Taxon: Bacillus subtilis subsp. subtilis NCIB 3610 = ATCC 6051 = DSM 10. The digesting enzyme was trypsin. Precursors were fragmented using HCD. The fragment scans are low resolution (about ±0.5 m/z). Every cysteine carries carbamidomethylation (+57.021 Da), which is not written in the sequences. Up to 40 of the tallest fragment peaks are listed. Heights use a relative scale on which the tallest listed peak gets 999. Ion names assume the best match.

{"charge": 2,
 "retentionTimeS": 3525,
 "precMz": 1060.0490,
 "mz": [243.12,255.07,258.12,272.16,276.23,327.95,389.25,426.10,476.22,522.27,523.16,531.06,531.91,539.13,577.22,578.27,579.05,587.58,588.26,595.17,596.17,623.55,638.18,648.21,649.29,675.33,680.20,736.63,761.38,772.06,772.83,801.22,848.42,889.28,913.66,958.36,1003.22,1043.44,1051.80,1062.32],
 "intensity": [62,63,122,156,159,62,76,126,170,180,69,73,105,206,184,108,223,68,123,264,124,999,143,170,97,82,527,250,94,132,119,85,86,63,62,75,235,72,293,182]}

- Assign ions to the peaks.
  276.23 is y2 +EK; 389.25 is y3 +I; 476.22 is y4 +S; 648.21 is y6 +AT; 761.38 is y7 +I; 272.16 is b2 +DR; 595.17 is b5 +HAD; 889.28 is b7 +YM; 623.55 is b11++; 680.20 is b12++ +L; 772.06 is b14++ +IA; 258.12 is y2-H2O; 255.07 is b2-NH3; 1043.44 is b9-H2O; 577.22 is y5 or b5-H2O; 1051.80 is parent-NH3++; 596.17 is b5 M+1

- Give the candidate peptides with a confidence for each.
  DRHADYMATLALIATSIEK - 99%